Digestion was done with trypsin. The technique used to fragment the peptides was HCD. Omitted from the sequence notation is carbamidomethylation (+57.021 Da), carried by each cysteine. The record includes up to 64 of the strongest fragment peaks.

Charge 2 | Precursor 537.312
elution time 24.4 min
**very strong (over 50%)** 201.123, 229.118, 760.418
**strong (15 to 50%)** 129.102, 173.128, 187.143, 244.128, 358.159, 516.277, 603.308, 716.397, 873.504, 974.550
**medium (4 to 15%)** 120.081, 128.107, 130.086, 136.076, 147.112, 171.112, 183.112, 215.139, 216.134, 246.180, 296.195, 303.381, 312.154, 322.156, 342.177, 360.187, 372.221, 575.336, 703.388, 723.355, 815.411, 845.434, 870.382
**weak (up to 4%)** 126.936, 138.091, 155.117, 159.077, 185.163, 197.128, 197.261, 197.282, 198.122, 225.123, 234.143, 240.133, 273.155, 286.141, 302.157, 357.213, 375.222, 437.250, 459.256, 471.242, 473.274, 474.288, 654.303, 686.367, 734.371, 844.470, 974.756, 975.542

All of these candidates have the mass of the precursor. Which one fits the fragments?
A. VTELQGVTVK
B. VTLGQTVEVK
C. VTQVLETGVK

B, peptide VTLGQTVEVK. Compare the matched b and y ions: 6 for A, 11 for B and 6 for C.

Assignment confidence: 99%
Ion assignments:
| m/z | ion |
|---|---|
| 147.112 | y(1) |
| 246.180 | y(2) |
| 375.222 | y(3) |
| 474.288 | y(4) |
| 575.336 | y(5) |
| 703.388 | y(6) |
| 760.418 | y(7) |
| 873.504 | y(8) |
| 437.250 | y(8) 2+ |
| 974.550 | y(9) |
| 201.123 | b(2) |
| 129.102 | y(1)-H2O |
| 130.086 | y(1)-NH3 |
| 357.213 | y(3)-H2O |
| 686.367 | y(6)-NH3 |
| 183.112 | b(2)-H2O |
| 296.195 | b(3)-H2O |
| 173.128 | a(2) |
| 171.112 | int(LG) |
| 187.143 | int(TL-CO) |
| 197.128 | int(TL-H2O) |
| 215.139 | int(TL) |
| 229.118 | int(VE) |